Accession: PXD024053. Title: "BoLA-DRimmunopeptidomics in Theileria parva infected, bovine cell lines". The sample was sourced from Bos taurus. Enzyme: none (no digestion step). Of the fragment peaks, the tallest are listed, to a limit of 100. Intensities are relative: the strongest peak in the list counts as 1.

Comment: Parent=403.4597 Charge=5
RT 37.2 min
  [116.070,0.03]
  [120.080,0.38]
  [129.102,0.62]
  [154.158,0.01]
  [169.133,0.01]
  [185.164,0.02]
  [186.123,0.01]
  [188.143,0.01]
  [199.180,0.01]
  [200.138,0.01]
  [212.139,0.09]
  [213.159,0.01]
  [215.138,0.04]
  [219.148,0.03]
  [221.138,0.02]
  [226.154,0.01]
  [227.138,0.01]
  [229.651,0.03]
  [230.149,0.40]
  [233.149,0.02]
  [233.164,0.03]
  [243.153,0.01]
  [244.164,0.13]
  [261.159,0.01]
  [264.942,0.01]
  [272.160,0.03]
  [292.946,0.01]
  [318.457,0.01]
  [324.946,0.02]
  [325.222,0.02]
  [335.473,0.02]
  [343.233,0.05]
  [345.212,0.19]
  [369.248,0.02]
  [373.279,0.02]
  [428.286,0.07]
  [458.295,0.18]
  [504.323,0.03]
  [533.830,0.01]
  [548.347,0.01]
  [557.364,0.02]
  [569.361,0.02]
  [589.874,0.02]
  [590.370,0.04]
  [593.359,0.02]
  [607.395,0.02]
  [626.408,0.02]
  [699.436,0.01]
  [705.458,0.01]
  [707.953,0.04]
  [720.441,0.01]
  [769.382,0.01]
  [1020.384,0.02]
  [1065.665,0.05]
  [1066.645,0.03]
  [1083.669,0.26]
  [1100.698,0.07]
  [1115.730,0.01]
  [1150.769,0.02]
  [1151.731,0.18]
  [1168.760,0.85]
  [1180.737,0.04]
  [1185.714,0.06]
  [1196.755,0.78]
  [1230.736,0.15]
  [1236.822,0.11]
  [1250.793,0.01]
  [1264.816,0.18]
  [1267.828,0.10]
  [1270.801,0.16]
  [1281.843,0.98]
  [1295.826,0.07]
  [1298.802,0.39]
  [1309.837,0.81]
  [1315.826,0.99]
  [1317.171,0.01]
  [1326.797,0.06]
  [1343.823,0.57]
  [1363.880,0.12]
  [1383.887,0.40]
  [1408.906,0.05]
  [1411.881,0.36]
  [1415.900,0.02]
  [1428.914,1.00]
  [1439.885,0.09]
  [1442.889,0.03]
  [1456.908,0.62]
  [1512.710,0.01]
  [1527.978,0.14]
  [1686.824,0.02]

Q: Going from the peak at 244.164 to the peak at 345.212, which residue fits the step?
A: Difference 101.048, in line with threonine (T) (residue mass 101.048).

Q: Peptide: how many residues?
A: Residues: 17.

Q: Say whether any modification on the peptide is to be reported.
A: No, there is none to report.

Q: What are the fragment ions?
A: y1 at 116.070, b2-NH3²⁺ at 120.080, y4-NH3²⁺ at 221.138, y2-H2O at 226.154, y2-NH3 at 227.138, y4²⁺ at 229.651, y2 at 244.164, internal-ITK-H2O at 325.222, internal-ITK at 343.233, y3 at 345.212, y4 at 458.295, b9-NH3²⁺ at 533.830, y5 at 557.364, b10-H2O²⁺ at 589.874, b10-NH3²⁺ at 590.370, b5 at 626.408, b12-NH3²⁺ at 720.441, b9-H2O at 1065.665, b9-NH3 at 1066.645, b9 at 1083.669, a10 at 1168.760, b10 at 1196.755, a11 at 1281.843, b11 at 1309.837, a12 at 1428.914, b12-NH3 at 1439.885, b12 at 1456.908

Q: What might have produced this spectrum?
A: RVTIRKSKNILFVITKP [0.99]

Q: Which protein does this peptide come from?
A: Nascent polypeptide-associated complex subunit alpha (NACA, Q5E9A1), residues 93 to 109.

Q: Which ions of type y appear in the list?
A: y1, y2, y3, y4 and y5.

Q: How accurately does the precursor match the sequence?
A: Calculated m/z 403.4597 implies an error of -0.1 ppm.